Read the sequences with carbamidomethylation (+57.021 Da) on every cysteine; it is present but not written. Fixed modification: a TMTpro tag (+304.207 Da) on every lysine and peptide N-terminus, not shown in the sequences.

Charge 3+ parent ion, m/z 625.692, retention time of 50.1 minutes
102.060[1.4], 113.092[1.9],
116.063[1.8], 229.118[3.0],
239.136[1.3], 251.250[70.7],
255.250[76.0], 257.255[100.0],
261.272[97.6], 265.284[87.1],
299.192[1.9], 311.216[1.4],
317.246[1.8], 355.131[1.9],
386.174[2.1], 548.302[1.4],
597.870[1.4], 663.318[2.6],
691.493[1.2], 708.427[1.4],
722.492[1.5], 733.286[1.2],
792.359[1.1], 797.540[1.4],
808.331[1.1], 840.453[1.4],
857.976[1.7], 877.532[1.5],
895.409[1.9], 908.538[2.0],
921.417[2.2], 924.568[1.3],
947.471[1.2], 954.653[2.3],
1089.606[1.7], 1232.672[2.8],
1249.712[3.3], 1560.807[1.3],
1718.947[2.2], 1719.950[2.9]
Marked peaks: 548.302 = b2+ | 597.870 = y5-H2O++ | 663.318 = b3+ | 792.359 = b4+ | 921.417 = b5+ | 954.653 = y3+
Assignment: ENDEEAKK
Estimated confidence: strong
Other contenders: none found
Modified residues: only the fixed ones | Theoretical neutral mass: 1874.0567 Da | Matched intensity: 2% | Observed mass: 1874.054 Da | Residues the ladder does not order: E1-N2, A6-K8

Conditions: Sample organism: Cricetulus griseus. Sample details: run type: fraction series; strain: CHO-K1 GS; material: cells; extract: tryptic peptides, high pH reversed-phase fraction; fraction: fraction 2. The sample was digested using trypsin. The mass spectrometer used for acquisition was timsTOF Pro.